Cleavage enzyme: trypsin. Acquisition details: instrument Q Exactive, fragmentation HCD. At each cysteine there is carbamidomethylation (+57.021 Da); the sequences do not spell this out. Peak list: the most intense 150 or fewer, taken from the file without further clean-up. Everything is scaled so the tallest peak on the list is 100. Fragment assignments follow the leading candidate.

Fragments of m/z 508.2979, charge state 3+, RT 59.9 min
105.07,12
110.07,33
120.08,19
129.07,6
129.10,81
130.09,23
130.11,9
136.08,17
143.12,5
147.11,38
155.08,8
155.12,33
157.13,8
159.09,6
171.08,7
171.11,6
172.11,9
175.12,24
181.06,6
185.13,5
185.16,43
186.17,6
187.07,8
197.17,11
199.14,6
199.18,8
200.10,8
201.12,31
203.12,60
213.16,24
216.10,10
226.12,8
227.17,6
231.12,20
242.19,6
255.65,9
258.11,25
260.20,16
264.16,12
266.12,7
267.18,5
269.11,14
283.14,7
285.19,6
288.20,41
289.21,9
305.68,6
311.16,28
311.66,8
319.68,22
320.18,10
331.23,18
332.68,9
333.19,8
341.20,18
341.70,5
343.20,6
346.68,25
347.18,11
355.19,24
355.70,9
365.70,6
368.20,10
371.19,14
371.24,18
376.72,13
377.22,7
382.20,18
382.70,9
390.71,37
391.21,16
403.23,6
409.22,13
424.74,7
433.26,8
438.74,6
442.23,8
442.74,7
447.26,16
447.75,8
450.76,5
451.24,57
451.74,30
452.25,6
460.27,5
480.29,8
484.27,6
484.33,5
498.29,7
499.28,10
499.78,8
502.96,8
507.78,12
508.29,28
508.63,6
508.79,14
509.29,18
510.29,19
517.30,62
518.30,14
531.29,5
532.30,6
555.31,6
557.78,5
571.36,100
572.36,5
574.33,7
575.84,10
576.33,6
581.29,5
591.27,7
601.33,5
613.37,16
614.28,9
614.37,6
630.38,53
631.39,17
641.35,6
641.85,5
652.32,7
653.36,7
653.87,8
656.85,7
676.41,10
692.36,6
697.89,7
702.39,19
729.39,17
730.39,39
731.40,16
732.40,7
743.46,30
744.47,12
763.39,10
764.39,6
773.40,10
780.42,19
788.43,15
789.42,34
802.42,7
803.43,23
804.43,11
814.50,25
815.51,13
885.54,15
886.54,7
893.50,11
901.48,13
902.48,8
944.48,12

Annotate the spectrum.
* 110.07 = immonium H
* 129.10 = y1-H2O
* 130.09 = y1-NH3
* 130.11 = y1-H2O iso1
* 147.11 = y1
* 242.19 = b2
* 255.65 = b4^2
* 258.11 = int(GEA)
* 260.20 = y2
* 311.16 = b5-NH3^2
* 311.66 = b5-NH3^2 iso1
* 319.68 = b5^2
* 320.18 = b5^2 iso1
* 331.23 = y3
* 346.68 = b6-NH3^2
* 347.18 = b6-NH3^2 iso1
* 355.19 = b6^2
* 355.70 = b6^2 iso1
* 371.19 = int(LGEA)
* 382.20 = b7-NH3^2
* 382.70 = b7-NH3^2 iso1
* 390.71 = b7^2
* 391.21 = b7^2 iso1
* 438.74 = b8-NH3^2
* 447.26 = b8^2
* 447.75 = b8^2 iso1
* 460.27 = y4
* 498.29 = y10-H2O^2
* 499.28 = y5-H2O
* 510.29 = b4
* 517.30 = y5
* 518.30 = y5 iso1
* 532.30 = b10^2
* 575.84 = y11^2
* 630.38 = y6
* 631.39 = y6 iso1
* 641.35 = y12^2
* 641.85 = y12^2 iso1
* 692.36 = b6-NH3
* 697.89 = y13^2
* 743.46 = y7
* 744.47 = y7 iso1
* 763.39 = b7-NH3
* 764.39 = b7-NH3 iso1
* 780.42 = b7
* 814.50 = y8
* 815.51 = y8 iso1
* 885.54 = y9
* 893.50 = b8

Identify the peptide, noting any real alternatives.
KLMHQAALLGEALK
Probability: 99%